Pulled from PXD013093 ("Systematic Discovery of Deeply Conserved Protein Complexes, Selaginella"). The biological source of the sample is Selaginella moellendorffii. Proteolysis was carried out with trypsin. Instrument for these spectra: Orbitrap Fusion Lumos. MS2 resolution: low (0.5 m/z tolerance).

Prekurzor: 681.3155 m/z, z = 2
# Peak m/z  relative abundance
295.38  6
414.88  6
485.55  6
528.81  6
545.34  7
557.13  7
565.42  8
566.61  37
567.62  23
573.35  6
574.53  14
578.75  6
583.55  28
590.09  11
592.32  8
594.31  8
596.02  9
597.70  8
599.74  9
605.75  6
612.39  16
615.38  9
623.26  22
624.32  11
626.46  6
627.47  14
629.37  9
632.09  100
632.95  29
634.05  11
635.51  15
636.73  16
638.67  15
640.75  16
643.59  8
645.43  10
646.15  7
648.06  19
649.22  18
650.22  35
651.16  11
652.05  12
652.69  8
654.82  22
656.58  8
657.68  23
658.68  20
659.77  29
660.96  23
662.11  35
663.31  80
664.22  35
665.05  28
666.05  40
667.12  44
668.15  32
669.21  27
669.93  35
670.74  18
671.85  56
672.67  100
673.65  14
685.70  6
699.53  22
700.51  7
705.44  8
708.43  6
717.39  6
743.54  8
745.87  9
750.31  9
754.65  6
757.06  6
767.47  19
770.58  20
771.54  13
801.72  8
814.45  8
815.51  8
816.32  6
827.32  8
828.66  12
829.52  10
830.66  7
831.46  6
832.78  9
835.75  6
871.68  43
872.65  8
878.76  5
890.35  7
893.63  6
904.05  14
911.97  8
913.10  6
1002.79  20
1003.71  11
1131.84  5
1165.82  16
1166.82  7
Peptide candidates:
1. VPYMTASGNHER: 99%
Mods: none; Formula: C57H88N18O19S; Calculated mass: 1360.6194 Da; Share of listed intensity explained: 33%; Bond coverage: 7 of 11; Order not shown by the fragments: G8-R12
Ions assigned: 583.55 -> y10^2 | 592.32 -> b5 | 612.39 -> y5 | 632.09 -> y11^2 | 645.43 -> b6-H2O | 663.31 -> b6 | 664.22 -> b6 isotope | 672.67 -> prec-H2O^2 | 699.53 -> y6 | 700.51 -> y6 isotope | 770.58 -> y7 | 771.54 -> y7 isotope | 871.68 -> y8 | 872.65 -> y8 isotope | 893.63 -> a9 | 1002.79 -> y9 | 1003.71 -> y9 isotope | 1165.82 -> y10 | 1166.82 -> y10 isotope